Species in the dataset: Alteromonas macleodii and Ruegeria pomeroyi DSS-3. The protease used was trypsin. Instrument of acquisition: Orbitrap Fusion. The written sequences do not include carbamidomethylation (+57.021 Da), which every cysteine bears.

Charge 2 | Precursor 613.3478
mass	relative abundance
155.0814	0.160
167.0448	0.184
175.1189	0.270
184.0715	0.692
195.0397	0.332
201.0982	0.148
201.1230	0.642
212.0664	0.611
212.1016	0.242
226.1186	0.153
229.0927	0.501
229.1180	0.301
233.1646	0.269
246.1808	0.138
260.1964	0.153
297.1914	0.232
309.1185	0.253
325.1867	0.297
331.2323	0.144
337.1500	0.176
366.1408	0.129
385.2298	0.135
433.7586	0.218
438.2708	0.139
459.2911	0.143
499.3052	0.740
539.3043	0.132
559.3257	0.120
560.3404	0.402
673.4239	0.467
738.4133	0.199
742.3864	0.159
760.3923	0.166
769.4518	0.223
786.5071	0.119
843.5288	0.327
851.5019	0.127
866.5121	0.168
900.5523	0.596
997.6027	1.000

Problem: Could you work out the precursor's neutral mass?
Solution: 1224.681 Da, the result of (m/z minus 1.00728) times 2.

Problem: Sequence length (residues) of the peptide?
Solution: The peptide has 12 residues.

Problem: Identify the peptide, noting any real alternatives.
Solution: {"NNPGGLLTQAIK": "confident"}

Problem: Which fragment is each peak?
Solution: 260.1964 is y2 | 331.2323 is y3 | 459.2911 is y4 | 560.3404 is y5 | 673.4239 is y6 | 786.5071 is y7 | 843.5288 is y8 | 900.5523 is y9 | 997.6027 is y10 | 499.3052 is y10^2+ | 229.0927 is b2 | 212.0664 is b2-17 | 309.1185 is b3-17 | 366.1408 is b4-17 | 201.0982 is a2 | 155.0814 is int(PG) | 212.1016 is int(NP) | 325.1867 is int(PGGL) | 438.2708 is int(PGGLL)

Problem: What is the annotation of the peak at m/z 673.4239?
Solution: The annotation at m/z 673.4239 is y6, which stands for the last 6 residues (LTQAIK), charge 1+.

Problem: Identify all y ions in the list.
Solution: y2, y3, y4, y5, y6, y7, y8, y9 and y10.